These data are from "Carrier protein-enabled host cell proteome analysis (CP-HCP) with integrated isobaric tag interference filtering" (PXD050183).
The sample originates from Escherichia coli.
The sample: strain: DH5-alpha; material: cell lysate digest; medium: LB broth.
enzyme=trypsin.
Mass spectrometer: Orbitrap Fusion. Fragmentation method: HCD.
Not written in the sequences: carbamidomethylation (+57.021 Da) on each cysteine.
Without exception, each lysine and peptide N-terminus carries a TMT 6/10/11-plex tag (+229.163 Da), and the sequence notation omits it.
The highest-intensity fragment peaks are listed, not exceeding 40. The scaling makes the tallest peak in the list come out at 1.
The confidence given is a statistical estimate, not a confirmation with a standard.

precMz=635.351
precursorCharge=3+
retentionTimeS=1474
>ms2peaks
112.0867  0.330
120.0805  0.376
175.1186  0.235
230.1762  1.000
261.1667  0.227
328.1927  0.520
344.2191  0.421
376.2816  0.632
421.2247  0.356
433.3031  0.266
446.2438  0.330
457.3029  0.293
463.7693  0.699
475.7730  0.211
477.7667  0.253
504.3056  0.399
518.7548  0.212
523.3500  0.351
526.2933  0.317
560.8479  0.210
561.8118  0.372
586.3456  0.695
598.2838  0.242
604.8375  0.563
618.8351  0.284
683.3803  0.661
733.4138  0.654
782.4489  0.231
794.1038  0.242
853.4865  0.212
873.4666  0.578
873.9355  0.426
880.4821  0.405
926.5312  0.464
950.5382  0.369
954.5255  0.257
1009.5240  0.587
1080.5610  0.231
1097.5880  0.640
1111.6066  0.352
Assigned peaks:
112.0867 → immonium R-NH3
120.0805 → immonium F
328.1927 → b4++
376.2816 → y1
421.2247 → b6++
475.7730 → y6++
477.7667 → b7++
523.3500 → y2
526.2933 → b8++
561.8118 → b9++
683.3803 → y3
782.4489 → y4
853.4865 → y5
926.5312 → a7
950.5382 → y6
954.5255 → b7
Suggested sequence: GRPDEGIPAVCFK
Probability: 90%
Not ruled out: nothing close
Calculated monoisotopic mass: 1903.0391 Da; Intensity explained: 37%; Backbone bonds with an ion: 8 of 12; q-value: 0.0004; Precursor neutral mass: 1903.031 Da; Peptide ends: one end was not made by the enzyme; Residues the ladder does not order: G1-D4, E5-G6